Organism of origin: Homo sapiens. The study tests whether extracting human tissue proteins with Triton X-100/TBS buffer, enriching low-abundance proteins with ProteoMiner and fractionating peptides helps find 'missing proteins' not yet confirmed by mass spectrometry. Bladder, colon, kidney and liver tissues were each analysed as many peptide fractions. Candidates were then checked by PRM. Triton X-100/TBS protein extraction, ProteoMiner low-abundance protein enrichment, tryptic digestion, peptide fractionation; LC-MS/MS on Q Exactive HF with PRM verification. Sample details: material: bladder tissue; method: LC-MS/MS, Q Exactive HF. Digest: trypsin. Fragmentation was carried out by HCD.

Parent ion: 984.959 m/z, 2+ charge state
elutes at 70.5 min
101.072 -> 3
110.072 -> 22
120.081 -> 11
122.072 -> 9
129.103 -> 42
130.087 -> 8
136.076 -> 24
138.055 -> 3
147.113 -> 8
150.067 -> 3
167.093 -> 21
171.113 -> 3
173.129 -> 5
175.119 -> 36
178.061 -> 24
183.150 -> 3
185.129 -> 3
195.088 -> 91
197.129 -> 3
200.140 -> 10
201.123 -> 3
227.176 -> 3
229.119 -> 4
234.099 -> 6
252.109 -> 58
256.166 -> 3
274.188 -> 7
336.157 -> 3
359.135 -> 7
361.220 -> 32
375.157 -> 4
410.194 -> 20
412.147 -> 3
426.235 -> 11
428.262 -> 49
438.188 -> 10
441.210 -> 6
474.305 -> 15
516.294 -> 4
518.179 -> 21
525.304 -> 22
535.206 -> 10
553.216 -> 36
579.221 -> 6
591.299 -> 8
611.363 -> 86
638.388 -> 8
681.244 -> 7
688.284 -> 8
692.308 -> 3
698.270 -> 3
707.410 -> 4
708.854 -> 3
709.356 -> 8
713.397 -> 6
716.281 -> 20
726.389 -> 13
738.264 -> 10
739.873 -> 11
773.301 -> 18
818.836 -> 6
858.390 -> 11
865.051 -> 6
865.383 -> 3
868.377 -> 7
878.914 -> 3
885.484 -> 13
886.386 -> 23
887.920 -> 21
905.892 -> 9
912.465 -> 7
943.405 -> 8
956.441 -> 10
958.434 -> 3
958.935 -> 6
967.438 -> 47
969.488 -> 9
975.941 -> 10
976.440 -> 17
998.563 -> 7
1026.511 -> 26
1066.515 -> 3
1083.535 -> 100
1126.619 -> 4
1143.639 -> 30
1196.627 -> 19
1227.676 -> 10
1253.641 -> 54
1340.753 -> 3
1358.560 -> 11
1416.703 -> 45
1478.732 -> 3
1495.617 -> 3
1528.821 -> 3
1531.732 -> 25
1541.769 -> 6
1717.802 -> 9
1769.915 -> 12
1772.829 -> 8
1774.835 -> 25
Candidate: GHGWDYGIGGGWDHISVR
Est. probability: 99%
Explained intensity: 66% | Protein's organism: Homo sapiens | Neutral mass: 1967.903 Da
Fragment matches:
  110.072 immonium H
  136.076 immonium Y
  167.093 a2
  171.113 GI internal
  173.129 IS-CO internal
  175.119 y1
  195.088 b2
  201.123 IS internal
  234.099 b3-H2O
  252.109 b3
  274.188 y2
  359.135 GWD internal
  361.220 y3
  410.194 a4
  438.188 b4
  474.305 y4
  535.206 b5-H2O
  553.216 b5
  611.363 y5
  688.284 a6
  698.270 b6-H2O
  708.854 y13++
  716.281 b6
  726.389 y6
  773.301 b7
  858.390 a8
  868.377 b8-H2O
  878.914 y16-H2O++
  886.386 b8
  887.920 y16++
  912.465 y7
  943.405 b9
  956.441 y17++
  969.488 y8
  976.440 p-NH3++
  1026.511 y9
  1066.515 y10-NH3
  1083.535 y10
  1196.627 y11
  1253.641 y12
  1358.560 b13
  1416.703 y13
  1495.617 b14
  1531.732 y14
  1717.802 y15
  1774.835 y16